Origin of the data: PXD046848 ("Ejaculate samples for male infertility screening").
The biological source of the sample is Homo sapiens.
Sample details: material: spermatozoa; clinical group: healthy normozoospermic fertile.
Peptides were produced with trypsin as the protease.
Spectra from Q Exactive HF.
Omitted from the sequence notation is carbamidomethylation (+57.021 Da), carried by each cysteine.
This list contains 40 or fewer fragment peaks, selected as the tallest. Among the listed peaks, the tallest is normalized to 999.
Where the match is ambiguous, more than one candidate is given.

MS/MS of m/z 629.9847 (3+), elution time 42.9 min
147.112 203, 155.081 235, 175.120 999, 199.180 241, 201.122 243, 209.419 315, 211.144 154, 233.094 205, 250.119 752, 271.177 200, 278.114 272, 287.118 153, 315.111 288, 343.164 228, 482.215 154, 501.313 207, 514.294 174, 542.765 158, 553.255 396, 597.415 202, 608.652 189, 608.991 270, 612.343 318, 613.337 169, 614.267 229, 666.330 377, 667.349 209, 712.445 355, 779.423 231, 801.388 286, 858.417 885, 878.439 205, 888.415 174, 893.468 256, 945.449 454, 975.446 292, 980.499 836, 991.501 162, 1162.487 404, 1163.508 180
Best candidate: FLRPGDDSSHDLM(ox)LLR (prob. 90%)
Modifications: oxidation on M13
Elemental formula: C81H130N24O26S
Calculated mass: 1886.9309 Da
Mass error: +0.7 ppm
Matched intensity: 22%
Bond coverage: 5 of 15
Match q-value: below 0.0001
From protein: Prostate-specific antigen (KLK3, P07288)
Location: 110-125
Organism: Homo sapiens
Precursor neutral mass: 1886.932 Da
Fragment matches: 175.120 y1+, 271.177 y2-NH3+, 608.652 parent-CH4SO+++, 608.991 parent-CH4SO+++ iso1, 614.267 b11++, 801.388 b7+, 888.415 b8+, 975.446 b9+
Likely interfering peptide: NYSNLLAFCR, charge 2, m/z 629.31; its peaks: 278.114 b2+, 482.215 y3+, 553.255 y4+, 779.423 y6+, 980.499 y8+